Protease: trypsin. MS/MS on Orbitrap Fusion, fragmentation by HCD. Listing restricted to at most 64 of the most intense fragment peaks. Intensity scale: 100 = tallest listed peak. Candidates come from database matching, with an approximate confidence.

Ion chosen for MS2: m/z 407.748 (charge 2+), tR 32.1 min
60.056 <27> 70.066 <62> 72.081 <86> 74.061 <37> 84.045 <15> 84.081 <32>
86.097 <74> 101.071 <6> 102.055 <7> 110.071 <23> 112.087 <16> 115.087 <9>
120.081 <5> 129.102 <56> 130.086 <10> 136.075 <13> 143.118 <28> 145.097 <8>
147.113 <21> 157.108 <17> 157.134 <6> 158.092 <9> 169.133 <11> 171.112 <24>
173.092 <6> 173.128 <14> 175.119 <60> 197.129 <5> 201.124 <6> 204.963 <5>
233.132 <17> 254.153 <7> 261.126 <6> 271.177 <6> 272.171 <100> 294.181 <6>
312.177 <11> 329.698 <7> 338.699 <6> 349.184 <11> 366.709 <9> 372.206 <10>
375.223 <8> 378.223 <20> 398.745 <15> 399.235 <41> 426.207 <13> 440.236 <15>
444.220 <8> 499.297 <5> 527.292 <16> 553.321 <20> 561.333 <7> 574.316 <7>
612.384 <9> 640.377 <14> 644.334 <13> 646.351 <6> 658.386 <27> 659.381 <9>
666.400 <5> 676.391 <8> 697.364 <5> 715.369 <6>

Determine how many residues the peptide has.
Its length is 7 residues.

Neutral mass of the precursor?
813.481 Da, where the mass equals 2 times (m/z − 1.00728).

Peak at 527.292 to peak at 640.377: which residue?
A difference of 113.085 is observed; it matches leucine or isoleucine (L/I), residue mass 113.084.

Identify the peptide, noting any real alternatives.
#1 RPSSVLR [95%]

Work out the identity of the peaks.
175.12 y1
561.33 y5
658.39 y6
329.70 y6++
527.29 b5
640.38 b6
157.11 y1-H2O
158.09 y1-NH3
271.18 y2-NH3
312.18 b6-NH3++
499.30 a5
612.38 a6
398.75 p-H2O++
399.24 p-NH3++
70.07 immonium P
72.08 immonium V
86.10 immonium L/I
112.09 immonium R-NH3

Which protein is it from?
Protein DEPP1 (DEPP1, Q9NTK1), residues 194 to 200; the same sequence is also encoded elsewhere (other genes: 1).

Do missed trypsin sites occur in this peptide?
Zero missed sites.

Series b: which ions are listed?
b5 and b6.